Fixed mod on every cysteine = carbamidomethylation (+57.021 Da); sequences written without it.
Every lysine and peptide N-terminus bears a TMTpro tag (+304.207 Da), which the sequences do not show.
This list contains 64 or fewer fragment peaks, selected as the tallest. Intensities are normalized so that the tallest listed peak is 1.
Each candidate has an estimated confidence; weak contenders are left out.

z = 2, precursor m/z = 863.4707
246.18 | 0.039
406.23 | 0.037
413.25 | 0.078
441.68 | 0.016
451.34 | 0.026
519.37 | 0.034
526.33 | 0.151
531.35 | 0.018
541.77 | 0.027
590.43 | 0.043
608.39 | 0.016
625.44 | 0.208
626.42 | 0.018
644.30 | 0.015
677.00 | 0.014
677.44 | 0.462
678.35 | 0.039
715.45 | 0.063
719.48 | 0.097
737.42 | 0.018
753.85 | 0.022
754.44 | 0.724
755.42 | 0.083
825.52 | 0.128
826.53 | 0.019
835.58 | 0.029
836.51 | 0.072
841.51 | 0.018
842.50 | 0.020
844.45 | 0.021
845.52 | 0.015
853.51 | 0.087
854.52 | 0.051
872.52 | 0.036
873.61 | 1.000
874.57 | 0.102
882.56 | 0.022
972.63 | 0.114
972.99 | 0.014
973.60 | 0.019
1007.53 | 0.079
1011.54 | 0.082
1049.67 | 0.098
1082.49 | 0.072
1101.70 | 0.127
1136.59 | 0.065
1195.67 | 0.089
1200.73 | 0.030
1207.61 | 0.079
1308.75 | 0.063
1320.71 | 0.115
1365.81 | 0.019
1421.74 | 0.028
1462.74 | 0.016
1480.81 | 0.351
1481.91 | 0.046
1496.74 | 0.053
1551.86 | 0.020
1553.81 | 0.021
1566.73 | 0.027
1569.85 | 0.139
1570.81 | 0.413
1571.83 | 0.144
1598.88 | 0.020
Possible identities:
1. TLAEYEALLGDAR: 0.99
Formula: C70[13C]7H125N17[15N]2O25
Calculated monoisotopic mass: 1724.9270 Da
Precursor error: -0.1 ppm
Explained intensity: 24%
Observed mass: 1724.927 Da
Residues whose order the peaks leave open: none
Labelled peaks: 246.18 (y2); 406.23 (b1); 519.37 (b2); 531.35 (y5); 590.43 (b3); 715.45 (y7); 719.48 (b4); 844.45 (y8); 882.56 (b5); 1007.53 (y9); 1011.54 (b6); 1082.49 (b7); 1136.59 (y10); 1195.67 (b8); 1207.61 (y11); 1308.75 (b9); 1320.71 (y12); 1365.81 (b10); 1462.74 (b11-H2O); 1480.81 (b11); 1481.91 (b11 isotope); 1551.86 (b12)

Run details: The sample derives from Streptomyces formicae. The sample: material: whole-cell biomass; medium: SFM agar; time: 5 days growth. The digest was prepared with trypsin. MS/MS on Orbitrap Eclipse, fragmentation by CID. The fragment scans are low resolution (about ±0.5 m/z).